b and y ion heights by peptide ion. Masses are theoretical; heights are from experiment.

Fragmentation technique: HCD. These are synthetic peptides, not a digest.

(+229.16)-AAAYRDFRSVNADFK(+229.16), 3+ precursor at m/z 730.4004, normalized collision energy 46
301.207 [74] <b1+>
372.244 [64] <b2+>
376.276 [100] <y1+>
381.727 [5] <b5++>
439.240 [10] <b6++>
443.282 [68] <b3+>
523.344 [64] <y2+>
606.345 [28] <b4+>
638.371 [17] <y3+>
656.864 [17] <y9++>
709.408 [14] <y4+>
762.446 [13] <b5+>
833.929 [7] <b13++>
877.473 [22] <b6+>
1009.552 [11] <y7+>

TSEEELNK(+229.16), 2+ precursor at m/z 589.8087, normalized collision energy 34
189.087 [18] <b2+>
376.276 [39] <y1+>
447.172 [7] <b4+>
490.319 [100] <y2+>
603.403 [66] <y3+>
732.445 [36] <y4+>
861.488 [30] <y5+>

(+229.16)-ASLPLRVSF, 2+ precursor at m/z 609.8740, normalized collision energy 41
166.086 [8] <y1+>
253.118 [9] <y2+>
301.207 [14] <b1+>
388.239 [34] <b2+>
434.284 [18] <b6++>
483.819 [2] <b7++>
501.323 [100] <b3+>
508.288 [4] <y4+>
527.335 [6] <b8++>
598.376 [6] <b4+>
621.372 [1] <y5+>
711.460 [17] <b5+>
718.425 [16] <y6+>
831.509 [5] <y7+>
918.541 [16] <y8+>

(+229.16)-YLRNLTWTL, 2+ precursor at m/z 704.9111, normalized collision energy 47
132.102 [19] <y1+>
233.150 [20] <y2+>
388.734 [25] <b4++>
393.234 [100] <b1+>
445.276 [7] <b5++>
495.800 [4] <b6++>
506.318 [47] <b2+>
588.840 [2] <b7++>
662.419 [9] <b3+>
776.462 [7] <b4+>
889.546 [3] <b5+>
903.505 [3] <y7+>
990.593 [3] <b6+>
1016.589 [2] <y8+>

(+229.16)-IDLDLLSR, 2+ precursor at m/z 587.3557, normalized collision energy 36
175.119 [31] <y1+>
262.151 [5] <y2+>
343.254 [12] <b1+>
375.235 [3] <y3+>
458.281 [34] <b2+>
488.319 [80] <y4+>
571.365 [8] <b3+>
603.346 [4] <y5+>
686.392 [100] <b4+>
716.430 [36] <y6+>
799.476 [46] <b5+>
831.457 [20] <y7+>
912.560 [17] <b6+>
999.592 [10] <b7+>